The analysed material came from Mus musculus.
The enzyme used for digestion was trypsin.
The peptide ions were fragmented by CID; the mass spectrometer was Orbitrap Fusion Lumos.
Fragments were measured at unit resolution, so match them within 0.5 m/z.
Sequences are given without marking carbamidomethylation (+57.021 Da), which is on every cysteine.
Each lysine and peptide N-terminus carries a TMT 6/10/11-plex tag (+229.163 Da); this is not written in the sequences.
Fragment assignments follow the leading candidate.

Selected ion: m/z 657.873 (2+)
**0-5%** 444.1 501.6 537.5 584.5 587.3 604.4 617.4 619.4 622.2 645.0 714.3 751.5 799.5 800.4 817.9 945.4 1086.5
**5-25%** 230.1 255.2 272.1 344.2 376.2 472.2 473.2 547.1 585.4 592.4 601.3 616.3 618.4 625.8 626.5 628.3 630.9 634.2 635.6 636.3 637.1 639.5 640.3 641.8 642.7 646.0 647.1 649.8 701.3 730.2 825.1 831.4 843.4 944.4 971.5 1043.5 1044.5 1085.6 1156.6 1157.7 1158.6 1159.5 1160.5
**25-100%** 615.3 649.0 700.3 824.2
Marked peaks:
| m/z | ion |
|---|---|
| 272.1 | y2 +PR |
| 615.3 | y5 +MLV |
| 843.4 | y7 +ID |
| 971.5 | y8 +Q |
| 344.2 | b1 +N |
| 472.2 | b2 +Q |
| 585.4 | b3 +I |
| 700.3 | b4 +D |
| 831.4 | b5 +M |
| 944.4 | b6 +L |
| 1043.5 | b7 +V |
| 255.2 | y2-NH3 |
| 649.0 | precursor-H2O^2+ |
| 616.3 | y5 isotope |
| 701.3 | b4 isotope |
| 945.4 | b6 isotope |
| 1044.5 | b7 isotope |
Top candidate: NQIDMLVPR
Reliability: very high
Modifications: only the fixed ones | Calculated monoisotopic mass: 1313.7328 Da | Share of listed intensity explained: 54% | Bond coverage: 7 of 8 | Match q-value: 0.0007 | Organism: Mus musculus | Precursor neutral mass: 1313.731 Da